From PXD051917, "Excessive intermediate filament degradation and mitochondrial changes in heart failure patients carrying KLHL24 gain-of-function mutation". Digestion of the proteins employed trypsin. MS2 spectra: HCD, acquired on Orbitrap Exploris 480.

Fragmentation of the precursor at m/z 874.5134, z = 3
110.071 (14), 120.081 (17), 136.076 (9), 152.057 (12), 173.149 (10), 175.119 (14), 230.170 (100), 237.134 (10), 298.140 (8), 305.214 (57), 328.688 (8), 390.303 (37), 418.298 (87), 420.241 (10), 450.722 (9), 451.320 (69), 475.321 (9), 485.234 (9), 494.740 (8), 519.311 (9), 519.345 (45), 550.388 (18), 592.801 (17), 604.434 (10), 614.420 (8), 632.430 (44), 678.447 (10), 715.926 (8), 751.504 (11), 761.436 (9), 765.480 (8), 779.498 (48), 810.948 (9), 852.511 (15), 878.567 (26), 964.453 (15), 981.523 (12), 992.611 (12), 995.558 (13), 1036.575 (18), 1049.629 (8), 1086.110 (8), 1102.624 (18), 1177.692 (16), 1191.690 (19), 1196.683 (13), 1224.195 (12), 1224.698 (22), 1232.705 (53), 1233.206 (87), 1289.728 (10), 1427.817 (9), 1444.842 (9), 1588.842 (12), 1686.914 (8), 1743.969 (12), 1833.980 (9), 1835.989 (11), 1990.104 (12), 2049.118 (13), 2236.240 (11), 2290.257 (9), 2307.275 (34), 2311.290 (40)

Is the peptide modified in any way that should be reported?
Yes, the peptide has a TMTpro tag on the N-terminus and a TMTpro tag on K18.

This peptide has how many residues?
18 residues long.

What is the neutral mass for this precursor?
2620.518 Da, the result of (m/z minus 1.00728) times 3.

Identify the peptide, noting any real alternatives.
1. (+304.21)-LTLFVNGQPRPLESSQVK(+304.21)	firm, 99%

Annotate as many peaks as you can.
418.298 [b1], 451.320 [y1], 305.214 [whole tag], 779.498 [b4], 519.345 [b2], 632.430 [b3], 390.303 [a1], 878.567 [b5], 1191.690 [y8], 1036.575 [b16^2], 1102.624 [y17^2], 550.388 [y2], 120.081 [imm(F)], 1177.692 [b8], 852.511 [y5], 995.558 [y15^2], 992.611 [b6], 1743.969 [y13], 1990.104 [y15], 751.504 [a4], 604.434 [a3], 678.447 [y3], 1427.817 [y10-17], 1444.842 [y10], 1049.629 [b7], 765.480 [y4], 1086.110 [b17^2], 614.420 [b3-18], 715.926 [b10^2]

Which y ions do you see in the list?
y1, y2, y3, y4, y5, y8, y10, y13, y15 and y17.